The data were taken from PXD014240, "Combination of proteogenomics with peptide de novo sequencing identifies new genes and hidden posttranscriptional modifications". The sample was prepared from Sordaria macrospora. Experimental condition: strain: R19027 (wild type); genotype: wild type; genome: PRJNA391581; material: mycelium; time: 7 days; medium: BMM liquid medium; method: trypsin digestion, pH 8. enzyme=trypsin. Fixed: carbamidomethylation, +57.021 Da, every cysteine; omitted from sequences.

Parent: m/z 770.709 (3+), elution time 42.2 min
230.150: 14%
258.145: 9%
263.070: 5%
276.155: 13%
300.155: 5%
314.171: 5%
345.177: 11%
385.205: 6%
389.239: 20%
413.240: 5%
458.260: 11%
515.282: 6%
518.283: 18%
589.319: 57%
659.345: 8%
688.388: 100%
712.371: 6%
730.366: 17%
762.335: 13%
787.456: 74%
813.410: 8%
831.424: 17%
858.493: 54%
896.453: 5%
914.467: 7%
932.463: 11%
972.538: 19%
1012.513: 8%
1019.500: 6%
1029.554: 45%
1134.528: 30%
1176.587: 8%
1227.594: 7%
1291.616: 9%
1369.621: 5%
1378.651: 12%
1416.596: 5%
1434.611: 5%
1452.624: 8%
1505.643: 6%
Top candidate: TKDLGGSATTSDM[Oxidation]GNAVVAELEK (0.99)
Molecular formula: C94H160N26O39S
Explained intensity: 92%
Backbone bonds with an ion: 18 of 22
Source protein: 3-isopropylmalate dehydrogenase (LEU1, Q6TWC4)
Neutral mass: 2309.105 Da
Peak assignments: {"230.150": "b2", "258.145": "b5^2+", "263.070": "internal DM[Oxidation]", "276.155": "y2", "300.155": "internal VAE", "314.171": "internal AEL", "345.177": "b3", "389.239": "y3", "413.240": "internal VAEL", "458.260": "b4", "515.282": "b5", "518.283": "y4", "589.319": "y5", "688.388": "y6", "730.366": "b8", "762.335": "b16^2+", "787.456": "y7", "813.410": "b9-H2O", "831.424": "b9", "858.493": "y8", "932.463": "b10", "972.538": "y9", "1019.500": "b11", "1029.554": "y10", "1134.528": "b12", "1176.587": "y11", "1291.616": "y12", "1378.651": "y13", "1434.611": "b15-H2O", "1452.624": "b15", "1505.643": "b16-H2O"}